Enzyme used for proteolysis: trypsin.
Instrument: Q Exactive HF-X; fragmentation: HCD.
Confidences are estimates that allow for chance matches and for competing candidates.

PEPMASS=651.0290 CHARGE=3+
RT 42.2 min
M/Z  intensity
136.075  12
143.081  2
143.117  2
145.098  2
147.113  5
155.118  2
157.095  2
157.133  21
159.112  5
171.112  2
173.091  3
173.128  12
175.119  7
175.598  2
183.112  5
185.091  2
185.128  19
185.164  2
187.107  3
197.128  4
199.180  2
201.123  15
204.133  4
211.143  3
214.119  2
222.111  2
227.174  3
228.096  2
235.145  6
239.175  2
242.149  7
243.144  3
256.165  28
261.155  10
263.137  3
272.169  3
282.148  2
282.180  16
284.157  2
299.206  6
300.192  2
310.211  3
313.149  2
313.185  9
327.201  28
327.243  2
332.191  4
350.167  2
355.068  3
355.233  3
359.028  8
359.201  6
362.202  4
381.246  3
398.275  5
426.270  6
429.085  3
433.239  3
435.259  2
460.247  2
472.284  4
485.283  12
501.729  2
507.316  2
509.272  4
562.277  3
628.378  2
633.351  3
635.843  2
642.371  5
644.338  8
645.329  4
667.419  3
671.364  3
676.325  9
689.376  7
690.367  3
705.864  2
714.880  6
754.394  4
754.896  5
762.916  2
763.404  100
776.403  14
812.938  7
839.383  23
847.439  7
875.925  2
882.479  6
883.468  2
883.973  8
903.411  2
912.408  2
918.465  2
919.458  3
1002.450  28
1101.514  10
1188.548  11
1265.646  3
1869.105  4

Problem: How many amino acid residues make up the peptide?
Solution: Number of residues: 22.

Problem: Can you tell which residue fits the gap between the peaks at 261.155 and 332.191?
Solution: The match is alanine (A): gap 71.036, residue mass 71.037.

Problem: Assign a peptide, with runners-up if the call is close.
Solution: ALAAVPSAGSVQRVPSGAAGGK (near certain, 99%)

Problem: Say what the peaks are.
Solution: y1 147.113 | y2 204.133 | y3 261.155 | y4 332.191 | y6 460.247 | y8 644.338 | y14^2+ 635.843 | y15^2+ 671.364 | y16^2+ 714.880 | y17^2+ 763.404 | y18^2+ 812.938 | y20^2+ 883.973 | b2 185.128 | b3 256.165 | b4 327.201 | b5 426.270 | y2-NH3 187.107 | y3-H2O 243.144 | y10-NH3 882.479 | y17-H2O^2+ 754.394 | y17-NH3^2+ 754.896 | a2 157.133 | a4 299.206 | a5 398.275 | int AA 143.081 | int AV-CO 143.117 | int PS-CO 157.095 | int AV 171.112 | int PS 185.091 | int VP 197.128 | int AAV 242.149 | int VPS 284.157 | int PSAG 313.149 | int LAAV 355.233
Apparently also in the isolation window: ISVYYNEATGGK/2 at m/z 651.32, with b2 201.123 | b3 300.192 | y4 362.202 | y5 433.239 | y6 562.277 | y7 676.325 | y8 839.383 | y9 1002.450 | y10 1101.514 | y11 1188.548